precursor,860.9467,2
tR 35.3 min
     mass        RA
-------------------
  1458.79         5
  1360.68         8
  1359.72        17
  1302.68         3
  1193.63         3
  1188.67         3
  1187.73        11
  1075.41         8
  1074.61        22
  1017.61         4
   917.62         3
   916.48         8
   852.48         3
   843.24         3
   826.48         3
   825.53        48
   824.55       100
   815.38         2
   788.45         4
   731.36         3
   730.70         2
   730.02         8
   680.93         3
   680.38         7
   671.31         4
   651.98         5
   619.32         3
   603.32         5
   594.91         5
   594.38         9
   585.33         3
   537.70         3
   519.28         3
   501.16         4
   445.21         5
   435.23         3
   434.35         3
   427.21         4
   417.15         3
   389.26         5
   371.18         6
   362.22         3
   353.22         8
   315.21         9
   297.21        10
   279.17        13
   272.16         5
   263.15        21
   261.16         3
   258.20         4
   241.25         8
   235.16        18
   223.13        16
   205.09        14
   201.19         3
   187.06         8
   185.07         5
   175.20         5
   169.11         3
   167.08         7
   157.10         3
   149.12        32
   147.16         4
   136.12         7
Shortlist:
  VYVGN(deam)LGTGAGKGELER (0.98)
Theoretical neutral mass: 1719.8792 Da | Mass error: -0.2 ppm | Cleavages seen: 10 of 16 | Source protein: Serine/arginine-rich splicing factor 7 (Srsf7, Q8BL97) | Position in protein: 42-58 | Taxon: Mus musculus | Observed mass: 1719.879 Da
Fragment annotation:
  136.12 imm(Y)
  157.10 y1-18
  175.20 y1
  235.16 a2
  263.15 b2
  362.22 b3
  417.15 y3
  594.38 y12^2
  603.32 y5
  619.32 a6
  651.98 y13^2
  680.38 y14^2
  730.02 y15^2
  731.36 y6
  1017.61 y10
  1074.61 y11
  1075.41 y11 iso1
  1187.73 y12
  1188.67 y12 iso1
  1302.68 y13
  1359.72 y14
  1360.68 y14 iso1
  1458.79 y15

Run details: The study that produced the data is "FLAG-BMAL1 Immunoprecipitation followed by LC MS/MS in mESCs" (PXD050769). Organism(s): Mus musculus. The study maps the nuclear interactome of the circadian transcription factor BMAL1 in mouse embryonic stem cells. Anti-FLAG immunoprecipitations from nuclear extracts of FLAG-BMAL1 expressing cells are compared with control immunoprecipitations from parental JM8 cells, in duplicate. Experimental condition: strain: embryonic stem cells; material: nuclear extract; genotype: FLAG-BMAL1 expressing; treatment: anti-FLAG immunoprecipitation; extract: anti-FLAG pull-down, on-bead tryptic digest. Digestion of the proteins employed trypsin. Recorded with HCD fragmentation (instrument: LTQ Orbitrap). Expect fragment mass errors of up to 0.5 m/z.